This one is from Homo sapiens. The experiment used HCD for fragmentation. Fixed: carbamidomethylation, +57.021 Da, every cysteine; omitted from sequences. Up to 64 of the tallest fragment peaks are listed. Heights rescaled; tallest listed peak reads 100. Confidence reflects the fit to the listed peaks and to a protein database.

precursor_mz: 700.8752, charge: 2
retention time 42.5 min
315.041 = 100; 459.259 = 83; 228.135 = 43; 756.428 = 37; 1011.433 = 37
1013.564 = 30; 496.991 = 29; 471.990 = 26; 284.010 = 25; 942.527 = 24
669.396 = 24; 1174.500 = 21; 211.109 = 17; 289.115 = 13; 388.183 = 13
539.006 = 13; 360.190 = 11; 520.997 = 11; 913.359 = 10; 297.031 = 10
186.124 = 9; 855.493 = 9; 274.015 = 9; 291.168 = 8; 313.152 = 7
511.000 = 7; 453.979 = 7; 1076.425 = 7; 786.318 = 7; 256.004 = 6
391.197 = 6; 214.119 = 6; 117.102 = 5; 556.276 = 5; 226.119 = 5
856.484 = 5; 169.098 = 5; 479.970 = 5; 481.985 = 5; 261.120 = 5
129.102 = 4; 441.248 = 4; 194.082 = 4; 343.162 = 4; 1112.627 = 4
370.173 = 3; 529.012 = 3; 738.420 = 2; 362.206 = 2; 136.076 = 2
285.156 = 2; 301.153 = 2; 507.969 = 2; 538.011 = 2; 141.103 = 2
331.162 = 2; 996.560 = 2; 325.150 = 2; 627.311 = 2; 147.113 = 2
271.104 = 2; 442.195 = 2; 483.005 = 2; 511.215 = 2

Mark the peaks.
y1+ +K = 147.113 | y3+ +GS = 291.168 | y4+ +A = 362.206 | y5+ +P = 459.259 | y7+ +PI = 669.396 | y8+ +S = 756.428 | y9+ +V = 855.493 | y10+ +S = 942.527 | y11+ +A = 1013.564 | y12+ +V = 1112.627 | b3+ +SSN = 289.115 | b4+ +V = 388.183 | y1-H2O+ = 129.102 | y5-H2O+ = 441.248 | y8-H2O+ = 738.420 | b3-H2O+ = 271.104 | b4-H2O+ = 370.173 | b5-NH3+ = 442.195 | b7-H2O+ = 627.311 | a3+ = 261.120 | a4+ = 360.190 | PAG internal = 226.119 | NVA internal = 285.156 | SNV internal = 301.153 | PAGS internal = 313.152

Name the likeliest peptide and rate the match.
  SSNVASVSPIPAGSK	99%

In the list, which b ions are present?
b3 and b4.

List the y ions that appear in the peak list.
y1, y3, y4, y5, y7, y8, y9, y10, y11 and y12.